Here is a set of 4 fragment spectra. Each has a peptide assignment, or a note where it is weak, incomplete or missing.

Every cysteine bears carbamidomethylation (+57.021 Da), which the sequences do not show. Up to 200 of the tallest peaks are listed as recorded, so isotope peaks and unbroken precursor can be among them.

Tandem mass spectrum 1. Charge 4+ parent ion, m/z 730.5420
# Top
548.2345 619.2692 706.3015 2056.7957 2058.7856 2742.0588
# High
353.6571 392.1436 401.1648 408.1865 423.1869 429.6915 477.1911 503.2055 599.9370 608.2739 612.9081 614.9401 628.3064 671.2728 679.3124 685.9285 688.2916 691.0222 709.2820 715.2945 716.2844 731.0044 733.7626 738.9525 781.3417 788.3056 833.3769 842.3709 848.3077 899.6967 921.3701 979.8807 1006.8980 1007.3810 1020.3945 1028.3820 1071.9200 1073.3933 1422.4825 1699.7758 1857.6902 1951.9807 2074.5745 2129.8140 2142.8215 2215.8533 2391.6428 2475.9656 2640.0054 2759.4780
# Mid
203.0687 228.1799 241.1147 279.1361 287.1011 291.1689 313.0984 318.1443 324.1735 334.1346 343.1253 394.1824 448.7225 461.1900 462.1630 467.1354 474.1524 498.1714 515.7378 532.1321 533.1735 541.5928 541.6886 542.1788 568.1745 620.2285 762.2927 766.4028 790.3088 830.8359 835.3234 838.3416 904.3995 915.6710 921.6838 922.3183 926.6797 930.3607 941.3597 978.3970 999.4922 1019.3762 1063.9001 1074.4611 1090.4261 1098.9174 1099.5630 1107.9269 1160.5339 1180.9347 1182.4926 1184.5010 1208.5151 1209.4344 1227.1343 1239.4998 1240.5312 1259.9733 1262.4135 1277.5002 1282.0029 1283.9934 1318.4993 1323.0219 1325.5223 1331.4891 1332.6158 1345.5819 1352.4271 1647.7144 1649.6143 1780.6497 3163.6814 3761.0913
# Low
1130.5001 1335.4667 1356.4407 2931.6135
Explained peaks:
408.1865: y3
688.2916: b7-H2O
706.3015: b7
733.7626: y12++
790.3088: y13++
979.8807: y16++
1071.9200: y18++
1098.9174: y19-NH3++
1282.0029: y22++
1857.6902: y15
2142.8215: y18
2475.9656: y21
Sequence: ASPTSDFASPTYDLISSGCCQDETCK + a sodium ion in place of a proton (+21.982 Da) (site open)
Probability correct: 0.40
Precursor neutral mass: 2918.139 Da

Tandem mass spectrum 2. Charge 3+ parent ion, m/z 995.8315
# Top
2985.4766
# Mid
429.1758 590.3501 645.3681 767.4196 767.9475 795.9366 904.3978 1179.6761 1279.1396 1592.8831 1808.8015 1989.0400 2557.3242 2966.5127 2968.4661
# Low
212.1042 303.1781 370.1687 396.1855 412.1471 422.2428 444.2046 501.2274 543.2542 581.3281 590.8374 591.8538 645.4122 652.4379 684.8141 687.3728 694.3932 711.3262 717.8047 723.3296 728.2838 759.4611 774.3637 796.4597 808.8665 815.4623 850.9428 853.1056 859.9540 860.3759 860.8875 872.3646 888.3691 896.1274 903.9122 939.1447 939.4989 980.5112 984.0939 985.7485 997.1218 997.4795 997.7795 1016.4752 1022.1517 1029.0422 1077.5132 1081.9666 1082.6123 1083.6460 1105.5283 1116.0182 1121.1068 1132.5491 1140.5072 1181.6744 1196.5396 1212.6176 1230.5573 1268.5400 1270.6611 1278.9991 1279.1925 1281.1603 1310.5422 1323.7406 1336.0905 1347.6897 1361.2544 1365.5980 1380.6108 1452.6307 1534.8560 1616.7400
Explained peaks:
303.1781: y3
370.1687: AGQP[Oxidation] internal
396.1855: QGPP[Oxidation] internal
412.1471: b5-NH3
422.2428: PGPLG internal
429.1758: b5
590.3501: y13++
645.3681: y7
717.8047: b16-H2O++
728.2838: b8
767.4196: y17++
795.9366: y18++
815.4623: y9
850.9428: y19-H2O++
859.9540: y19++
860.3759: b19++
903.9122: b20++
980.5112: y22++
1082.6123: y12
1105.5283: b25-H2O++
1121.1068: y25-NH3++
1179.6761: y13
1196.5396: b13
1270.6611: y28-NH3++
1279.1396: y28++
1323.7406: y15
1452.6307: b16
2557.3242: y28
2985.4766: parent
Sequence: GDAGQP[Oxidation]GEKGP[Oxidation]P[Oxidation]GAQGPP[Oxidation]GSPGPLGIAGLTGAR
Probability correct: 0.35
Precursor neutral mass: 2984.473 Da

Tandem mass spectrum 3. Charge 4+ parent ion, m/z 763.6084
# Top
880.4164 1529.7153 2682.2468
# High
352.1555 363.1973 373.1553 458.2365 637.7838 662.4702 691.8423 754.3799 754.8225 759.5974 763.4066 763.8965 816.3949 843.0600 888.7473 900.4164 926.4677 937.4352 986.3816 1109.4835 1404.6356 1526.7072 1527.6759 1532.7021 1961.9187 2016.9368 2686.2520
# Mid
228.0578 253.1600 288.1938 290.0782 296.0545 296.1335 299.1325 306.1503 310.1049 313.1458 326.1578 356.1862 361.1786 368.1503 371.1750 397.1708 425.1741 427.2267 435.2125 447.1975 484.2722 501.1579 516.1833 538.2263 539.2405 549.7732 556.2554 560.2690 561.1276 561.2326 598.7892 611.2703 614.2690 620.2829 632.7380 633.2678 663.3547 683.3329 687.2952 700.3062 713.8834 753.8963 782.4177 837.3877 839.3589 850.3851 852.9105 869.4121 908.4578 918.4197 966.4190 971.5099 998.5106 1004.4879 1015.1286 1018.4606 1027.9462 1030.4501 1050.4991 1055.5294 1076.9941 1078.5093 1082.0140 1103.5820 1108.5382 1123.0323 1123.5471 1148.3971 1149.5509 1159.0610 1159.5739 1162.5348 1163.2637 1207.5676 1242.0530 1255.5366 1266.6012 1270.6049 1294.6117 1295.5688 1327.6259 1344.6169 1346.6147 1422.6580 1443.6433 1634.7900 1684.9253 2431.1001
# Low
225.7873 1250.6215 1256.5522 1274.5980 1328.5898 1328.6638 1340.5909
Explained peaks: nothing assigned
Sequence: unidentified
Precursor neutral mass: 3050.404 Da

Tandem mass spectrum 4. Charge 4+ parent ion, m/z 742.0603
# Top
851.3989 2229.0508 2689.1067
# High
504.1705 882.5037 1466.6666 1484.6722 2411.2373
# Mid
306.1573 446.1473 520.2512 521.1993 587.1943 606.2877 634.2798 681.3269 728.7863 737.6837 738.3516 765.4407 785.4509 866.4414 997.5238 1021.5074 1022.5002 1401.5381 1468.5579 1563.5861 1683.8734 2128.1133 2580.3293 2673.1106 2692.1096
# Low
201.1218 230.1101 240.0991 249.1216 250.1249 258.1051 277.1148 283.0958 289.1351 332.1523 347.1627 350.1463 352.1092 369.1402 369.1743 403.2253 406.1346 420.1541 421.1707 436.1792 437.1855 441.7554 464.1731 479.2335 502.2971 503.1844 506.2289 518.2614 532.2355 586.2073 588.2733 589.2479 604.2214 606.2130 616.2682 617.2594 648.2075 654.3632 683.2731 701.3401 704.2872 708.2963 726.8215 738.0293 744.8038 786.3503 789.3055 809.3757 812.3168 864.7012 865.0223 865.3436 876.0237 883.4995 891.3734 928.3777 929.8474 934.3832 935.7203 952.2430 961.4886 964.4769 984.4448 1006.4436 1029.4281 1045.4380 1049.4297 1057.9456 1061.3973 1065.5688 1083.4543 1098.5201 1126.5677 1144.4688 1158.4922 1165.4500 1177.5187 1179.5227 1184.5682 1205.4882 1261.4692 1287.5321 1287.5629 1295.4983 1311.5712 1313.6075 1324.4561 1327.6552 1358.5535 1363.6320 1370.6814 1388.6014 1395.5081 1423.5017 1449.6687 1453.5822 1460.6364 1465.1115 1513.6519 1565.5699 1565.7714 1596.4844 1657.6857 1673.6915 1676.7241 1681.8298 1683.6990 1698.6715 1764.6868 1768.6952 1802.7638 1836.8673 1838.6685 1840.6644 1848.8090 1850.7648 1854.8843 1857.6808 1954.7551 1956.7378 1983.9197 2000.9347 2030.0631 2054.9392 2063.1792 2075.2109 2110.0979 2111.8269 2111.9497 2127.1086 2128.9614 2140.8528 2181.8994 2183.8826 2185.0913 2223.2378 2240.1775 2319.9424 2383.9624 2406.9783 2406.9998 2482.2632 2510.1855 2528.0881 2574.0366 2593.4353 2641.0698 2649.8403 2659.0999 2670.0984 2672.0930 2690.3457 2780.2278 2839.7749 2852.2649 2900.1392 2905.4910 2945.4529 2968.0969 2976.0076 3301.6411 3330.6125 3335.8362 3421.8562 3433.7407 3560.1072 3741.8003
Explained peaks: nothing assigned
Sequence: none found
Precursor neutral mass: 2964.212 Da

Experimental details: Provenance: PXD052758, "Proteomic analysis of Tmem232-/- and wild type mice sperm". Material from Mus musculus was analysed. Protein digestion was performed with trypsin. The data come from timsTOF Pro. Fragment peaks have been charge-reduced to 1+ wherever their charge could be determined.